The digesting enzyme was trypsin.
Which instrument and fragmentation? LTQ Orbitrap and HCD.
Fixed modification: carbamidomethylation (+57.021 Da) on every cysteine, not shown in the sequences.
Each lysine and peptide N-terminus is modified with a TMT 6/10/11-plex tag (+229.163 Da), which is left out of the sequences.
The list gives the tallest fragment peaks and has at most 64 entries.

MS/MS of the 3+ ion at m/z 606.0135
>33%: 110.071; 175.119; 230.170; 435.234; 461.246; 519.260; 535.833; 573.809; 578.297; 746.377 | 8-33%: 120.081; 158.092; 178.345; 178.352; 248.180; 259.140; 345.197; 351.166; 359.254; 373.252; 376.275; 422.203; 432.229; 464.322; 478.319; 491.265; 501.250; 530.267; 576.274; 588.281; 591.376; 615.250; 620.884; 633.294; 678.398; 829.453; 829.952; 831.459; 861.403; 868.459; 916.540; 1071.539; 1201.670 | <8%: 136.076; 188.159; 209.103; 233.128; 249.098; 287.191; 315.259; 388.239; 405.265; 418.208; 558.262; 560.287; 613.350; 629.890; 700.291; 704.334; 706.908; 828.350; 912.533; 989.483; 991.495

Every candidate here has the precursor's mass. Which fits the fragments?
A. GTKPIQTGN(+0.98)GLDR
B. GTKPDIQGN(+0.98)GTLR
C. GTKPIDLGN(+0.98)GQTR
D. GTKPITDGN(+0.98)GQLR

GTKPIDLGN(+0.98)GQTR, option C. Matched b and y ions by option: 7 for A, 7 for B, 15 for C and 7 for D.

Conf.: 0.99
Labelled peaks: 175.119 = y1+; 461.246 = y4+; 576.274 = y5+; 633.294 = y6+; 746.377 = y7+; 861.403 = y8+; 1071.539 = y10+; 287.191 = b1+; 388.239 = b2+; 373.252 = b3++; 478.319 = b5++; 535.833 = b6++; 620.884 = b8++; 678.398 = b9++; 706.908 = b10++; 158.092 = y1-NH3+; 259.140 = y2-NH3+; 558.262 = y5-H2O+; 422.203 = y8-H2O++; 230.170 = tag ion